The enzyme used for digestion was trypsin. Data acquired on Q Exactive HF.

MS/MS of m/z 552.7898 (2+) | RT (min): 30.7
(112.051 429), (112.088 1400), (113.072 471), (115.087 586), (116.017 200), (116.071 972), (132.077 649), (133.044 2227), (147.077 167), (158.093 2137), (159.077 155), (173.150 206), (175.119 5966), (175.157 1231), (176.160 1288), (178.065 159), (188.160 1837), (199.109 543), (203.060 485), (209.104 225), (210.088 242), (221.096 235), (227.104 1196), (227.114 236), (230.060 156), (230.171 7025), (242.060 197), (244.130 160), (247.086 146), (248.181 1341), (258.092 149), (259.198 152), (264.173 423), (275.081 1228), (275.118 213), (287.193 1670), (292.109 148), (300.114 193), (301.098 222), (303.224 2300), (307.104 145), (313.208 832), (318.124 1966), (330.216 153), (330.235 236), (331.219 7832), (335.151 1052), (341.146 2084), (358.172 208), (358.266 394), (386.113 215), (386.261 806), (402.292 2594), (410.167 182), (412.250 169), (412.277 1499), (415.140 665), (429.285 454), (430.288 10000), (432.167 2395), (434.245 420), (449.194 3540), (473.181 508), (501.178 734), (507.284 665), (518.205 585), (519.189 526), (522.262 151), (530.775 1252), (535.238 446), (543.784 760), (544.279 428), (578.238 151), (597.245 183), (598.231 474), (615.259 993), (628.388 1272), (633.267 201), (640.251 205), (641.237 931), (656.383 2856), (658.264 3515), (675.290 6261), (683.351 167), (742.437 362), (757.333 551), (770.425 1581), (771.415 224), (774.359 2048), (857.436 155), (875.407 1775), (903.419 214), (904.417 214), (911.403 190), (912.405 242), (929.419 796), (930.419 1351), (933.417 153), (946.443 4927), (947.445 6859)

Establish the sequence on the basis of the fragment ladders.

Given a precursor m/z of 552.7898 and a charge of 2+, the neutral mass equals 1103.565 Da.

With water plus a proton (19.018) as the starting point, the y ladder from the C-terminus reads:
y1 175.119: +156.101 = R
y2 335.151: +160.032 = C(+57.02)
y3 449.194: +114.043 = N
y4 578.238: +129.044 = E
y5 675.290: +97.052 = P
y6 774.359: +99.069 = V
MH+ minus the last y ion: 330.21 = T with the terminal +229.16

b series, N-terminal residue first, counted from a proton (1.007):
b1 331.219: +330.212 = T with the terminal +229.16
b2 430.288: +99.069 = V
b4 656.383: +226.095 = possibly E + P (order not shown)
b5 770.425: +114.042 = N
Whole peptide (MH+, less water) minus the last b ion: 316.14 = possibly C(+57.02) + R (order not shown)

The matched peptide is [+229.1629]-TVPENC[+57.0215]R, calculated mass 1103.560 Da.

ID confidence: 99%
Annotation:
- 175.12: y1+
- 335.15: y2+
- 449.19: y3+
- 578.24: y4+
- 675.29: y5+
- 774.36: y6+
- 331.22: b1+
- 430.29: b2+
- 656.38: b4+
- 770.43: b5+
- 158.09: y1-NH3+
- 318.12: y2-NH3+
- 432.17: y3-NH3+
- 658.26: y5-NH3+
- 757.33: y6-NH3+
- 412.28: b2-H2O+
- 303.22: a1+
- 402.29: a2+
- 628.39: a4+
- 742.44: a5+
- 543.78: precursor-H2O++
- 544.28: precursor-NH3++
- 199.11: internal-PE-CO
- 227.10: internal-PE
- 247.09: internal-NC[+57.0215]-CO
- 275.08: internal-NC[+57.0215]
- 341.15: internal-PEN
- 501.18: internal-PENC[+57.0215]
- 112.09: Imm-R-NH3
- 133.04: Imm-C(cam)
- 230.17: cleaved tag